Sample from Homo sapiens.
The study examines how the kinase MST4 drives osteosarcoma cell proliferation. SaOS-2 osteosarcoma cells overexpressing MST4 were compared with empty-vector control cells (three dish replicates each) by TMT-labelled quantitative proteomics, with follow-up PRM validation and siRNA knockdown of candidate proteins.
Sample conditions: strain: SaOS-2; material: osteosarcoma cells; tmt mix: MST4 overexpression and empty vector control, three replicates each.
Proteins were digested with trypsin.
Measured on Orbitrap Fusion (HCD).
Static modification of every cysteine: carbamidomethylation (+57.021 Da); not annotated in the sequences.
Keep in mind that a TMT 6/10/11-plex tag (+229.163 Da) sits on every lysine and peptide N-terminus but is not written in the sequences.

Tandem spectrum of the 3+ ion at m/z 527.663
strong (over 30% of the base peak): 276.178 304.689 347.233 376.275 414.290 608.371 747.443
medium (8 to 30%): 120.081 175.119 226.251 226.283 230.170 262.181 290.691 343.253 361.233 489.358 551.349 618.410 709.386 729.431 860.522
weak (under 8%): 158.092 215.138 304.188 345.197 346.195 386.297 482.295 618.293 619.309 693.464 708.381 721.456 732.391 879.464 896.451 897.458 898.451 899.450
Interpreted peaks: 304.689: b4^2, 276.178: b3^2, 414.290: b2, 376.275: y1, 608.371: b4, 747.443: y4, 489.358: y2, 230.170: tag ion, 361.233: b5^2, 343.253: b1, 729.431: y4-H2O, 860.522: y5, 551.349: b3, 721.456: b5, 386.297: a2, 693.464: a5, 482.295: b7^2
Ranking:
1) LAHGLLEELK: 99%
Elemental formula: C67[13C]8H127N15[15N]2O19 | Monoisotopic mass: 1579.9703 Da | Share of listed intensity explained: 65% | Backbone bonds with an ion: 9 of 9 | Protein's organism: Homo sapiens | Observed mass: 1579.967 Da | Residues whose order the peaks leave open: none